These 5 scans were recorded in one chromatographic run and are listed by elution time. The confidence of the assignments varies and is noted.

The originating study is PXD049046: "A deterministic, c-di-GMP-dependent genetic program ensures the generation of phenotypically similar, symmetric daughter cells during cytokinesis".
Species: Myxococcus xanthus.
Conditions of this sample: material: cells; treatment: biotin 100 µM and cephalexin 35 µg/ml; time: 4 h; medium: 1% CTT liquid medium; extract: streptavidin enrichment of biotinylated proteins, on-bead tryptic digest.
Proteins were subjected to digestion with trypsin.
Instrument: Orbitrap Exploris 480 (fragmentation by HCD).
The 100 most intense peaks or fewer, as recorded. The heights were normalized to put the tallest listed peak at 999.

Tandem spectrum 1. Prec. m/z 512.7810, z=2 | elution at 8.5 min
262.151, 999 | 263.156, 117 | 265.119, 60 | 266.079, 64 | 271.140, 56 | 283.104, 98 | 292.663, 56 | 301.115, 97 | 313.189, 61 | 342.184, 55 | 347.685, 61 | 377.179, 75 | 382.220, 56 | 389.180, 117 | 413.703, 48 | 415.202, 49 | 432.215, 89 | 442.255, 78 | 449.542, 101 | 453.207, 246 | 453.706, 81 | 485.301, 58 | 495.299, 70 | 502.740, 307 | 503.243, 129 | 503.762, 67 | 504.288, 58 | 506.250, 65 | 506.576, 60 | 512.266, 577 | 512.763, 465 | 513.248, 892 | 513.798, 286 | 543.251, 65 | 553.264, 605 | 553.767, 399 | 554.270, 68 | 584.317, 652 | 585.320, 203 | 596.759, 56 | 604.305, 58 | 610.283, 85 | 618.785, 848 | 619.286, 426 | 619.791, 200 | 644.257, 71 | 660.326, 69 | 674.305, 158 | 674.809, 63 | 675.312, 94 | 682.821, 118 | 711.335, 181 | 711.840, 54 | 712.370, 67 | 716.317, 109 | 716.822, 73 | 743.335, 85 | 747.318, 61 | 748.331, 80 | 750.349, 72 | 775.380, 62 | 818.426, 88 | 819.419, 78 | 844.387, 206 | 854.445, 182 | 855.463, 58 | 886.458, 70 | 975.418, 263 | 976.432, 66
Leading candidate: AVAAQPGPSAR, low, 55%; alternatively something else, low, 45%
Ion assignments: 584.317 = y6; 292.663 = y6++; 712.370 = y7; 854.445 = y9; 313.189 = b4; 347.685 = y7-H2O++; 585.320 = y6 M+1

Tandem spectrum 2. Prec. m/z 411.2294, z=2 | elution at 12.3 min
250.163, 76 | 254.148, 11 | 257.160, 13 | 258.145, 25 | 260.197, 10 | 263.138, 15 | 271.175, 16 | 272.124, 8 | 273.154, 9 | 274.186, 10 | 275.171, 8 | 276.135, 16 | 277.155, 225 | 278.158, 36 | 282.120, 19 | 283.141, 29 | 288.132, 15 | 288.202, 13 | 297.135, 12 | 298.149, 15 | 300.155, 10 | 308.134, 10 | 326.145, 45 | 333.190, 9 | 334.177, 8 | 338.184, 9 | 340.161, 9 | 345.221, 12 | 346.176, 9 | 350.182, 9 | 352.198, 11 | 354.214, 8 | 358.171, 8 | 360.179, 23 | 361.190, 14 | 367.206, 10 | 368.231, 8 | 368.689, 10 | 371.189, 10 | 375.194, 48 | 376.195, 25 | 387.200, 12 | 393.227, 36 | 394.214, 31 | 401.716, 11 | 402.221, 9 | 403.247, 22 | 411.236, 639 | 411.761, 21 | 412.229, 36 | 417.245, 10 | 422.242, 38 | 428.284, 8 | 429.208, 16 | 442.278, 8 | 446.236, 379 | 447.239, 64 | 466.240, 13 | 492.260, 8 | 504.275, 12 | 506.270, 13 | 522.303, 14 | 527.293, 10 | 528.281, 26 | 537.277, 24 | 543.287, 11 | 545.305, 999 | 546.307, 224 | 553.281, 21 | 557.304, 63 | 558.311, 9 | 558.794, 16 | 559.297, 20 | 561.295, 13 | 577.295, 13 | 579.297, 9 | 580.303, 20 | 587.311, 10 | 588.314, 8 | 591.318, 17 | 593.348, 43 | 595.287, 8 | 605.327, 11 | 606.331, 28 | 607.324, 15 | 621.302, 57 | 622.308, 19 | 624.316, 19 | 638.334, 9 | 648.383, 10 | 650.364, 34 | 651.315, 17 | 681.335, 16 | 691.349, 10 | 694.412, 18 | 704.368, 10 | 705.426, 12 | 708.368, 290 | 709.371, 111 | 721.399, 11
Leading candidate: LYVAEAR, moderate, 80%; alternatively something else, very low, 20%
Ion assignments: 446.236 = y4; 545.305 = y5; 273.154 = y5++; 708.368 = y6; 277.155 = b2; 358.171 = y3-NH3; 429.208 = y4-NH3; 527.293 = y5-H2O; 528.281 = y5-NH3; 346.176 = y6-NH3++; 263.138 = internal YV; 272.124 = internal AEA; 300.155 = internal VAE; 334.177 = internal YVA; 278.158 = b2 M+1; 447.239 = y4 M+1; 546.307 = y5 M+1; 709.371 = y6 M+1
Probable second peptide in the scan: KHETNAMFQK [z=3] - 275.171 = y2; 422.242 = y3; 553.281 = y4; 624.316 = y5; 681.335 = b6

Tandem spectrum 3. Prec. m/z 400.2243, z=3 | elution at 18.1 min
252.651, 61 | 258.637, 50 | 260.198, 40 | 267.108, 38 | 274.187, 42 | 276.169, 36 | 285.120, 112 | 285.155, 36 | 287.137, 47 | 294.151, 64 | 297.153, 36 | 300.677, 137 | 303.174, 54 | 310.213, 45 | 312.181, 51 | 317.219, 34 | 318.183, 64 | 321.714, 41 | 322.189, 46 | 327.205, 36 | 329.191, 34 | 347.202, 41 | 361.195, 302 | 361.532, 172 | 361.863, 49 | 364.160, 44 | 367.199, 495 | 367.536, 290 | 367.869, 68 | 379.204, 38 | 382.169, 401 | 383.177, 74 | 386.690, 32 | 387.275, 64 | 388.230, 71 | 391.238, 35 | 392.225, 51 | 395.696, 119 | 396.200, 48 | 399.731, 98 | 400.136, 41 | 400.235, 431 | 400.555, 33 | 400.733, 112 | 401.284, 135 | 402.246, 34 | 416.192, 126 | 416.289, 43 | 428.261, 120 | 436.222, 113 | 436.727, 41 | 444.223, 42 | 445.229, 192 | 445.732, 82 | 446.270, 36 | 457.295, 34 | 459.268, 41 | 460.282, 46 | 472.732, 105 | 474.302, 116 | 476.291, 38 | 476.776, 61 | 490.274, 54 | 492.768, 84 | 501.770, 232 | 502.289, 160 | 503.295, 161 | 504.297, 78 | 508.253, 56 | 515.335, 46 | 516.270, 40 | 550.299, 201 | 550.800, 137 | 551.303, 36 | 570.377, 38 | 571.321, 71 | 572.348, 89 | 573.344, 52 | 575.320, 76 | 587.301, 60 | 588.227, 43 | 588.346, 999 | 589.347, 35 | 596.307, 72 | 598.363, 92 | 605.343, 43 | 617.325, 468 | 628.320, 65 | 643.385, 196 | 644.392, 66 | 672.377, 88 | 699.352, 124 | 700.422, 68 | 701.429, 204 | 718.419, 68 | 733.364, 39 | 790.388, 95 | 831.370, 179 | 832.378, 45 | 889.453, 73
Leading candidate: none found

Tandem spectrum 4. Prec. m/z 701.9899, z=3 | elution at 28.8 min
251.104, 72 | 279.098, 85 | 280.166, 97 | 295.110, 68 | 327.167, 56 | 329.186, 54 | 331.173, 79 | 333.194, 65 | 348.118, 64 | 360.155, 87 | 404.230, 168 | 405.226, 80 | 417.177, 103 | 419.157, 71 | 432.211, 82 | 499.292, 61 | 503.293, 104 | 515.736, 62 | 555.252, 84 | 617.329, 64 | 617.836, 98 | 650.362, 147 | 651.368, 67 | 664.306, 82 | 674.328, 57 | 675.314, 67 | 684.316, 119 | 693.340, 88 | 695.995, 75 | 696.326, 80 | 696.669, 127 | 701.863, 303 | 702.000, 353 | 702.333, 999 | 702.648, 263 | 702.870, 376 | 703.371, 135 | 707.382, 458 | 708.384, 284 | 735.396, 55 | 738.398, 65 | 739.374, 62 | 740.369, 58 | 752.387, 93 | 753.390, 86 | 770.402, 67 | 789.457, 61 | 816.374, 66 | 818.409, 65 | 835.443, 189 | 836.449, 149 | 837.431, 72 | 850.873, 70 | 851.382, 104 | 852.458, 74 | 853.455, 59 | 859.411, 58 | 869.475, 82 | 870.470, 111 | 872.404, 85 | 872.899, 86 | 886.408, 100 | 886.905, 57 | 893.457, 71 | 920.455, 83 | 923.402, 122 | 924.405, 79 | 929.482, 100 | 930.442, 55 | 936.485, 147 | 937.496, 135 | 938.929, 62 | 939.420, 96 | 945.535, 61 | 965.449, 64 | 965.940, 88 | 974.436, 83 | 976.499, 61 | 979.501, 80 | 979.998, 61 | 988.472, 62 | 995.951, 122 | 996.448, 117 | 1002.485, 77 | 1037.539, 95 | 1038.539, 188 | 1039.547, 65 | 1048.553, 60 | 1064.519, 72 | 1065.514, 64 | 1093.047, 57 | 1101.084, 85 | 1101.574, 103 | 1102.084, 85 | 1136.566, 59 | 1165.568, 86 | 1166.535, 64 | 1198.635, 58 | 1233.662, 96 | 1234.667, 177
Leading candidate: no confident match
Several fragments fit a peptide of similar m/z: IGVDLANSVPVTTQGFVTQR [z=3] - 503.293 = y4; 650.362 = y5; 707.382 = y6; 770.402 = b8; 835.443 = y7; 869.475 = b9; 936.485 = y8; 1037.539 = y9; 1233.662 = y11

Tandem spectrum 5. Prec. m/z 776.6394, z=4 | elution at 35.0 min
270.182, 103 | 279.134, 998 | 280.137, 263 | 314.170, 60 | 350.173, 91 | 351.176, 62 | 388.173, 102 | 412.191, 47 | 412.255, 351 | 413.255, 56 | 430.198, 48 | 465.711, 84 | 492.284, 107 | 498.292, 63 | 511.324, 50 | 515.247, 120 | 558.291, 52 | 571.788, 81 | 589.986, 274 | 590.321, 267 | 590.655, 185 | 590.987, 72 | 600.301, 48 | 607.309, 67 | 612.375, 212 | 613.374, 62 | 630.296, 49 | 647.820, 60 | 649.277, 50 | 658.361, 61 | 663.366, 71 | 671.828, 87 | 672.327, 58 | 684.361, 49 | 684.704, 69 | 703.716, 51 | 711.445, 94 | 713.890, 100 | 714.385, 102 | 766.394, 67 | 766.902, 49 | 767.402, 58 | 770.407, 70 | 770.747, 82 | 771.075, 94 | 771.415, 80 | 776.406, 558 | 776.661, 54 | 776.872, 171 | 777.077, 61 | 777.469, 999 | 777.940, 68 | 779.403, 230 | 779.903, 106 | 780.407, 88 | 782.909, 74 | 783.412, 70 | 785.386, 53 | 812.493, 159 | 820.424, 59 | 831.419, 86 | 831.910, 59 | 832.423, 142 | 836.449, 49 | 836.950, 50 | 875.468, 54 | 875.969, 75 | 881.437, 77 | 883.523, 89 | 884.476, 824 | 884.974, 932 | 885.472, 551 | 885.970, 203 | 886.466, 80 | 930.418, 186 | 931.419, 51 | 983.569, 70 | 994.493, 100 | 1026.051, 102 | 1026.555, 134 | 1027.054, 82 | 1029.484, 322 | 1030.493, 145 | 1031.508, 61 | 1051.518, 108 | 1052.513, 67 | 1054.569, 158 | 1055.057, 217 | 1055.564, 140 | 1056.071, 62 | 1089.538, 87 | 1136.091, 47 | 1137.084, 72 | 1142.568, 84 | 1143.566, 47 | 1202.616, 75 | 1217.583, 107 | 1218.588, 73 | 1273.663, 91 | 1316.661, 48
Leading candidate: no peptide assigned